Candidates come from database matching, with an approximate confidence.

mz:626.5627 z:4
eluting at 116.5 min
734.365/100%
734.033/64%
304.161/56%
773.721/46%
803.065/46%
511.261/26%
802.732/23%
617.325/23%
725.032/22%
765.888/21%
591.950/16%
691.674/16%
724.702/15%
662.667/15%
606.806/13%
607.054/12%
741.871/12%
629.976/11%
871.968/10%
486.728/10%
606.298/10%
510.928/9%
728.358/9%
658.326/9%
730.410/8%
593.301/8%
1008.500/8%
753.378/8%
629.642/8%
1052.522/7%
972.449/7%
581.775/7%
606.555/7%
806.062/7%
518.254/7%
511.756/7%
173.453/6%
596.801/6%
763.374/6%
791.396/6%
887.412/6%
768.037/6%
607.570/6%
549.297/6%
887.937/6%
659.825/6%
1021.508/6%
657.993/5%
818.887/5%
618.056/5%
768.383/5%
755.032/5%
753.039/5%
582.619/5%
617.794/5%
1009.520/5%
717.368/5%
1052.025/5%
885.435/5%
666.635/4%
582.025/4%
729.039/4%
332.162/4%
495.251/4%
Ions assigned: y2+ at 304.161, y4+ at 518.254, y5+ at 617.325, y6+ at 730.410, y10++ at 593.301, y13++ at 741.871, y17+++ at 657.993, y18+++ at 691.674, y19+++ at 724.702, y20+++ at 773.721, y21+++ at 802.732, b3+ at 332.162, b9+ at 1021.508, b9++ at 511.261, b12++ at 659.825, b15++ at 818.887, b16++ at 887.412, b16+++ at 591.950, b17+++ at 629.642, b18+++ at 662.667, b20+++ at 734.033, b17+++ iso1 at 629.976, y17+++ iso1 at 658.326, y19+++ iso1 at 725.032, b20+++ iso1 at 734.365, y21+++ iso1 at 803.065
Putative peptide: PSFVTFRGEPAEGFNHLVVDER
Assignment confidence: 0.99
Also possible: none
Modified residues: none | Explained intensity: 68% | From protein: Plexin-A4 (Plxna4, Q80UG2) | Residues: 37-58

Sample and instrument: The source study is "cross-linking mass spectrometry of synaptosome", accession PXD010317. Species sampled: Mus musculus. For digestion, trypsin was used. Spectra from LTQ Orbitrap Elite, fragmentation method CID.